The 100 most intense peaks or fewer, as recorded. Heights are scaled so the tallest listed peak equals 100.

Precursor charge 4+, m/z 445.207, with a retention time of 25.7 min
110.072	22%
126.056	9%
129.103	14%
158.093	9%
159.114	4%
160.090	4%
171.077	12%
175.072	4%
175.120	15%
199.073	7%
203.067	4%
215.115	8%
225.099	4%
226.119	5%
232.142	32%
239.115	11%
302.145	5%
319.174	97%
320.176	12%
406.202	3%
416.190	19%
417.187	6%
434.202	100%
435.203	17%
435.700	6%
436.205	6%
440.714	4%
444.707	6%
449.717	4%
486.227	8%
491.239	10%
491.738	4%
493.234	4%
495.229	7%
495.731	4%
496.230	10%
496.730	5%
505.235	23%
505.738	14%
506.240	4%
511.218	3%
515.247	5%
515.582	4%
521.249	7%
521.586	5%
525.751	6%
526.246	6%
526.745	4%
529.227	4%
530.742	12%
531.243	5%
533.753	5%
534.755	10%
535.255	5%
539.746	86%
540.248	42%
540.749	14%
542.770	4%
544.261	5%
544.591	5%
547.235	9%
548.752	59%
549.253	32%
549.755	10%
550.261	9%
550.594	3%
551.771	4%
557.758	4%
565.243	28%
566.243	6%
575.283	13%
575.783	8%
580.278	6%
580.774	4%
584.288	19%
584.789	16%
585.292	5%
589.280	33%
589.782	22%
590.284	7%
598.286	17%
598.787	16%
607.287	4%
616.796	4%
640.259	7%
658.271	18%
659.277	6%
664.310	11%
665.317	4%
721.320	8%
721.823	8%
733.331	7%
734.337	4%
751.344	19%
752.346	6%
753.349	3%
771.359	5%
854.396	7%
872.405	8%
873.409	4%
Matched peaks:
y1	175.12
y2	232.14
y3	319.17
y3 2+	160.09
y4	434.20
y5	565.24
y6	664.31
y7	751.34
y9 2+	495.23
y10 2+	551.77
y14 3+	521.25
b5	547.24
b10 2+	557.76
b11 2+	607.29
y1-NH3	158.09
y2-NH3	215.12
y3-NH3	302.15
y4-H2O	416.19
y7-H2O	733.33
y9-H2O 2+	486.23
y10-H2O 2+	542.77
b2-H2O	199.07
b5-H2O	529.23
b6-H2O	658.27
b7-H2O	771.36
b8-H2O	872.41
b9-H2O 2+	505.24
b10-H2O 2+	548.75
b11-H2O 2+	598.29
b13-H2O 2+	721.32
internal SS	175.07
internal SD	203.07
internal HS	225.10
internal TH	239.12
imm(H)	110.07
y3 isotope	320.18
y4 isotope	435.20
y4 2nd isotope	436.21
y9 2+ isotope	495.73
b9-H2O 2+ isotope	505.74
b9-H2O 2+ 2nd isotope	506.24
y14 3+ isotope	521.59
b10-H2O 2+ isotope	549.25
b10-H2O 2+ 2nd isotope	549.76
b10-H2O 2+ 3rd isotope	550.26
y5 isotope	566.24
b11-H2O 2+ isotope	598.79
b6-H2O isotope	659.28
y6 isotope	665.32
b13-H2O 2+ isotope	721.82
y7-H2O isotope	734.34
y7 isotope	752.35
y7 2nd isotope	753.35
b8-H2O isotope	873.41
Rank 1: ESSDKEITHSVMDSGR 0.99
Chemical formula: C70H116N22O30S | Calculated mass: 1776.7948 Da | Matched intensity: 61% | Taxon: Homo sapiens | Neutral mass: 1776.799 Da | Order not shown by the fragments: E1-S2, S3-K5, T8-H9

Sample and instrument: The analysed material came from Homo sapiens. Note that fragmentation was by HCD.